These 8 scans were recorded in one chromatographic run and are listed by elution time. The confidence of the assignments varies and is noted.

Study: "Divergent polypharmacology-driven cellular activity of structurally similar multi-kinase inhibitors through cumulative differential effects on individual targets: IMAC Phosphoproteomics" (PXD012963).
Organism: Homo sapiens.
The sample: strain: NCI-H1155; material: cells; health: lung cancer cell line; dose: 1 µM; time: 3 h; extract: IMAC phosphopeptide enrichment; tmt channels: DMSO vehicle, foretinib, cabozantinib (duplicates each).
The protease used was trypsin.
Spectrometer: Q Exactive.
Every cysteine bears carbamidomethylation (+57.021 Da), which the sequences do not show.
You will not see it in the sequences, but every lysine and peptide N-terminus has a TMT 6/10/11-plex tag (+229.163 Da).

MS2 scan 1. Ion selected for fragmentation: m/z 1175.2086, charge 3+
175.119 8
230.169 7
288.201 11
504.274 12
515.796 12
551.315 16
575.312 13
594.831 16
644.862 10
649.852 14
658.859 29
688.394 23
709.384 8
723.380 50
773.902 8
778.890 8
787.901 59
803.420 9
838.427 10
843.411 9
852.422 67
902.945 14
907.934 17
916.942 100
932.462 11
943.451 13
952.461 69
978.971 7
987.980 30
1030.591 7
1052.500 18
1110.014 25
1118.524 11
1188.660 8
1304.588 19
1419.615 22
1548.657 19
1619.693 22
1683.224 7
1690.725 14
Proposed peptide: KAEENASQEEEEAAEDEGGEEDLASELR picked at isotope +1
Estimated probability: 99%
Fragment matches: {"175.119": "y1", "230.169": "cleaved tag", "288.201": "y2", "504.274": "y4", "515.796": "b5++", "551.315": "b6++", "575.312": "y5", "594.831": "b7++", "649.852": "b8-H2O++", "658.859": "b8++", "688.394": "y6", "723.380": "b9++", "778.890": "b10-H2O++", "787.901": "b10++", "803.420": "y7", "843.411": "b11-H2O++", "852.422": "b11++", "907.934": "b12-H2O++", "916.942": "b12++", "932.462": "y8", "943.451": "b13-H2O++", "952.461": "b13++", "978.971": "b14-H2O++", "987.980": "b14++", "1030.591": "b5", "1052.500": "b15++", "1110.014": "b16++", "1118.524": "y10", "1188.660": "b7", "1304.588": "y12", "1419.615": "y13", "1548.657": "y14", "1619.693": "y15", "1690.725": "y16"}

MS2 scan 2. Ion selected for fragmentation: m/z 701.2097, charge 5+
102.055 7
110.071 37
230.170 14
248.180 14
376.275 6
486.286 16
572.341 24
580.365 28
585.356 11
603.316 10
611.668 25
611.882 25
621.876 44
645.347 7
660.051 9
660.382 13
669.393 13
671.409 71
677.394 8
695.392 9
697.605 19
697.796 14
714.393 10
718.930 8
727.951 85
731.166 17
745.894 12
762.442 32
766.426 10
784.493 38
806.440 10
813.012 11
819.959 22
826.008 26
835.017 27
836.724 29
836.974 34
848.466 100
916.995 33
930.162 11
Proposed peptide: GLQKEEVVLLTHGDSVDKVADGFK picked at isotope +1
Estimated probability: 99%
Fragment matches: {"102.055": "imm. E", "110.071": "imm. H", "230.170": "cleaved tag", "376.275": "y1", "572.341": "b6++", "580.365": "y3", "611.668": "y13+++", "611.882": "y7++", "621.876": "b7++", "645.347": "y14+++", "660.051": "b14+++", "660.382": "y8-H2O++", "669.393": "y8++", "671.409": "b8++", "695.392": "y4", "697.605": "precursor-NH3^5", "718.930": "y9++", "727.951": "b9++", "762.442": "y10++", "766.426": "y5", "784.493": "b10++", "819.959": "y11++", "826.008": "b11-H2O++", "835.017": "b11++", "848.466": "y12++", "916.995": "y13++"}

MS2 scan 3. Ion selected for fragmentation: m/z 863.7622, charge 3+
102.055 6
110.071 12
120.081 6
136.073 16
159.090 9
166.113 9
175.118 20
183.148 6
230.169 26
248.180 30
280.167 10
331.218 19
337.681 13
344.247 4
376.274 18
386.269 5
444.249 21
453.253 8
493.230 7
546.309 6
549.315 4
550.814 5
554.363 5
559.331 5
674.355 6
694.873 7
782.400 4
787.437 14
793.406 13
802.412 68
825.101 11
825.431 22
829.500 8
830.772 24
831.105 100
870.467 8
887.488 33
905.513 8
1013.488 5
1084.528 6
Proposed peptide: RVS[Phospho]FADPIYQAGLADDIDRR picked at isotope +2
Estimated probability: 85%
Fragment matches: {"120.081": "imm. F", "136.073": "imm. Y", "166.113": "y2++", "175.118": "y1", "230.169": "cleaved tag", "280.167": "y4++", "331.218": "y2", "337.681": "y5++", "386.269": "b1", "444.249": "b6-H3PO4++", "549.315": "b8-H3PO4++", "554.363": "b3-H3PO4", "559.331": "y4", "674.355": "y5", "694.873": "b10-H3PO4++", "887.488": "b6-H3PO4", "1013.488": "y9-NH3", "1084.528": "y10-NH3"}

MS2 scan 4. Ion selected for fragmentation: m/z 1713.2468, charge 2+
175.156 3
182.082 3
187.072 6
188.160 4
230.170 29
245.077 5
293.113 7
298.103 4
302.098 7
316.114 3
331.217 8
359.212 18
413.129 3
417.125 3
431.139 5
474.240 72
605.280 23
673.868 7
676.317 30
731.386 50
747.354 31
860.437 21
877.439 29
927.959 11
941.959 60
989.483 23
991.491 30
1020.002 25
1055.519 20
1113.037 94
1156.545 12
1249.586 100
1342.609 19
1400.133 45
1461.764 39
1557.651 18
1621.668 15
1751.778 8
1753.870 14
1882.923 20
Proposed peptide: EDMAALEKDYEEVGADSADGEDEGEEY picked at isotope +1
Estimated probability: 99%
Fragment matches: {"182.082": "y1", "187.072": "int AD", "230.170": "cleaved tag", "245.077": "int ED", "293.113": "y2-H2O", "298.103": "int EGE-H2O", "302.098": "int DGE", "316.114": "int EGE", "331.217": "a1", "359.212": "b1", "417.125": "int DGED", "431.139": "int GEDE", "474.240": "b2", "605.280": "b3", "676.317": "b4", "747.354": "b5", "860.437": "b6", "989.483": "b7", "991.491": "b13++", "1020.002": "b14++", "1055.519": "b15++", "1113.037": "b16++", "1156.545": "b17++", "1249.586": "b19++", "1342.609": "b21++", "1400.133": "b22++", "1461.764": "b9", "1753.870": "b11", "1882.923": "b12"}

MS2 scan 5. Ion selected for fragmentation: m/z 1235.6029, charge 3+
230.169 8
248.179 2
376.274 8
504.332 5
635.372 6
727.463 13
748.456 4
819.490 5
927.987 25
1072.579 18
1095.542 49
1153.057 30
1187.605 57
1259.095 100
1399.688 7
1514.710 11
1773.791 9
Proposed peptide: IRLDETDDPDDYGDRESGCSFVLALMQK picked at isotope +1
Estimated probability: 90%
Fragment matches: {"230.169": "cleaved tag", "376.274": "y1", "504.332": "y2", "635.372": "y3", "727.463": "b4", "748.456": "y4", "819.490": "y5", "927.987": "y14++", "1072.579": "b7", "1095.542": "y17++", "1153.057": "y18++", "1187.605": "b8", "1259.095": "y20++", "1399.688": "b10", "1514.710": "b11"}

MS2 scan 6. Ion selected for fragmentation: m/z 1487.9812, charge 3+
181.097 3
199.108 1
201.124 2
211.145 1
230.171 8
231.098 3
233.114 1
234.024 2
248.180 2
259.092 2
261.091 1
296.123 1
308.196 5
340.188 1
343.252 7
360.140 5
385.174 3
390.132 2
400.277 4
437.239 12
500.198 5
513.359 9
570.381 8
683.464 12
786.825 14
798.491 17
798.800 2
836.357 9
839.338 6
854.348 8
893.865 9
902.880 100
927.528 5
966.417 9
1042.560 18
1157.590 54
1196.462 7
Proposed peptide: LGLGIDEDDPTADDTS[Phospho]AAVTEEMPPLEGDDDTSRMEEVD picked at isotope +2
Estimated probability: 40%
Lower-ranked matches: LGLGIDEDDPTADDT[Phospho]SAAVTEEMPPLEGDDDTSRMEEVD picked at isotope +2 (15%); LGLGIDEDDPTADDTSAAVT[Phospho]EEMPPLEGDDDTSRMEEVD picked at isotope +2 (15%); LGLGIDEDDPT[Phospho]ADDTSAAVTEEMPPLEGDDDTSRMEEVD picked at isotope +2 (15%)
Fragment matches (best match): {"181.097": "int PT-H2O", "199.108": "int PT", "201.124": "int VT", "211.145": "int PL", "230.171": "cleaved tag", "231.098": "int TE", "233.114": "y2", "259.092": "int EE", "261.091": "int EM", "308.196": "int PPL", "340.188": "int PLE", "343.252": "b1", "360.140": "int TEE", "385.174": "int DPTA", "390.132": "int EEM", "400.277": "b2", "437.239": "int PPLE", "500.198": "int PTADD", "513.359": "b3", "570.381": "b4", "683.464": "b5", "798.491": "b6", "854.348": "y15++", "893.865": "y16-H2O++", "902.880": "y16++", "927.528": "b7", "966.417": "y8", "1042.560": "b8", "1157.590": "b9", "1196.462": "y10"}

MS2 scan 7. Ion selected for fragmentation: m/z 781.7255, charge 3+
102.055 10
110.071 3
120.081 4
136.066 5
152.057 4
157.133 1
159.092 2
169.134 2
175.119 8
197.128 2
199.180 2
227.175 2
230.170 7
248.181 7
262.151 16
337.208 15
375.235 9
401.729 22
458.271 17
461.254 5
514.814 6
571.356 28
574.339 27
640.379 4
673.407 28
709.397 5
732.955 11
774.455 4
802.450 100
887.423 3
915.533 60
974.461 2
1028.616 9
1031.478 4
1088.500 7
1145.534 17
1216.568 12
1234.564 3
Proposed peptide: SGSIVELIAGGGSSCS[Phospho]PVLSR picked at isotope +1
Estimated probability: 95%
Fragment matches: {"102.055": "imm. E", "169.134": "int PV-CO", "175.119": "y1", "197.128": "int PV", "199.180": "int LI-CO", "227.175": "int LI", "230.170": "cleaved tag", "262.151": "y2", "375.235": "y3", "461.254": "b3", "571.356": "y5", "574.339": "b4", "640.379": "y6-H3PO4", "673.407": "b5", "774.455": "a6", "802.450": "b6", "915.533": "b7", "1028.616": "b8", "1145.534": "y12-H3PO4", "1216.568": "y13-H3PO4"}

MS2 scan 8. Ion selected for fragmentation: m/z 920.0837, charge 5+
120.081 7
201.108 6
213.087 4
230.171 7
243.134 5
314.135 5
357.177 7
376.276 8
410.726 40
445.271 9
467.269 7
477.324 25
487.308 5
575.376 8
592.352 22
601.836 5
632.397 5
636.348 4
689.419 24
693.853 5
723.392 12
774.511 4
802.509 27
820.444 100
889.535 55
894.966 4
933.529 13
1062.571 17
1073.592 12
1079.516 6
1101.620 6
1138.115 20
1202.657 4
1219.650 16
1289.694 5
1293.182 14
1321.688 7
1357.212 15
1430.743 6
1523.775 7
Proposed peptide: VFVGGLSPDTSEEQIKEYFGAFGEIENIELPM[Oxidation]DTK picked at isotope +3
Estimated probability: 70%
Lower-ranked matches: VFVGGLSPDTSEEQIKEYFGAFGEIEN[Deamidated]IELPM[Oxidation]DTK picked at isotope +2 (25%)
Fragment matches (best match): {"120.081": "imm. F", "213.087": "int PD", "230.171": "cleaved tag", "243.134": "int EI", "314.135": "int PDT", "357.177": "int IEN", "376.276": "y1", "477.324": "y2", "487.308": "int KE", "575.376": "b3", "592.352": "y3", "632.397": "b4", "689.419": "b5", "774.511": "a6", "802.509": "b6", "889.535": "b7", "1073.592": "b16++", "1101.620": "b9", "1138.115": "b17++", "1202.657": "b10", "1219.650": "b18++", "1289.694": "b11", "1293.182": "b19++", "1321.688": "b20++", "1357.212": "b21++", "1430.743": "b22++", "1523.775": "b24++"}